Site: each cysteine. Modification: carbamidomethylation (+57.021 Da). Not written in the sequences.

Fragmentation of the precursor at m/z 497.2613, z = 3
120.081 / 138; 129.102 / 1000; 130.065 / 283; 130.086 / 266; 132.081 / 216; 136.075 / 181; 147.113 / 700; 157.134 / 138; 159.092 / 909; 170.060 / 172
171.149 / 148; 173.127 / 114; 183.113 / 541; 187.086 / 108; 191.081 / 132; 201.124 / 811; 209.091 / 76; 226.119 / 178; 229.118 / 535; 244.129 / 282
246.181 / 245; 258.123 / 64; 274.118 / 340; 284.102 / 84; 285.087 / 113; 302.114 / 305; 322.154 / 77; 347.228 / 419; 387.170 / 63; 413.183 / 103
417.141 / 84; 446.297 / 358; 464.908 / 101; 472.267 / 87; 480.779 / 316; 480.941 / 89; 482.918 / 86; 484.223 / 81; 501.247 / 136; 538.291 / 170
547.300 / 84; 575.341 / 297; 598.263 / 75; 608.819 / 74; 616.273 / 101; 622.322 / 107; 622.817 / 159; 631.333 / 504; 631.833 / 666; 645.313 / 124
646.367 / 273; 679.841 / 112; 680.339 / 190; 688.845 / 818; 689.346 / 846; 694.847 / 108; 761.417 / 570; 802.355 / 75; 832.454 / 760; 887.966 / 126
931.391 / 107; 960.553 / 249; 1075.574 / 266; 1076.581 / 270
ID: LDWDKAWEVTVK
Estimated probability: 0.99
Alternatives: none
Mods: none
Formula: C70H104N16O20
Monoisotopic mass: 1488.7613 Da
Bond coverage: 11 of 11
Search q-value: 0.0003
From protein: Glycogen phosphorylase, muscle form (PYGM, P00489)
Protein's organism: Oryctolagus cuniculus
Annotated peaks:
m/z 129.102: y1-H2O+
m/z 159.092: imm. W
m/z 689.346: y11++ M+1
m/z 688.845: y11++
m/z 201.124: a2+
m/z 832.454: y7+
m/z 147.113: y1+
m/z 631.833: y10++ M+1
m/z 761.417: y6+
m/z 229.118: b2+
m/z 631.333: y10++
m/z 347.228: y3+
m/z 446.297: y4+
m/z 274.118: int DW-CO
m/z 480.779: y8++
m/z 302.114: int DW
m/z 575.341: y5+
m/z 244.129: int DK
m/z 1076.581: y9+ M+1
m/z 1075.574: y9+
m/z 130.086: y1-NH3+
m/z 960.553: y8+
m/z 246.181: y2+
m/z 680.339: y11-NH3++
m/z 538.291: y9++
m/z 622.817: y10-NH3++
m/z 501.247: int WDKA
m/z 679.841: y11-H2O++
m/z 622.322: y10-H2O++
m/z 472.267: y8-NH3++
m/z 417.141: int DWD
m/z 258.123: int AW

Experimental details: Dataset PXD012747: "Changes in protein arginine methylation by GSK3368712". Species of origin: Homo sapiens. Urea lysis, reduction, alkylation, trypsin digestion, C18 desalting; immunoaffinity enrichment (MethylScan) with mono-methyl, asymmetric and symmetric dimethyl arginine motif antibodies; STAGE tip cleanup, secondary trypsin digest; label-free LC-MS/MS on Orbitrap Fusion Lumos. Peptides were generated by digestion with trypsin. Fragmentation type: HCD.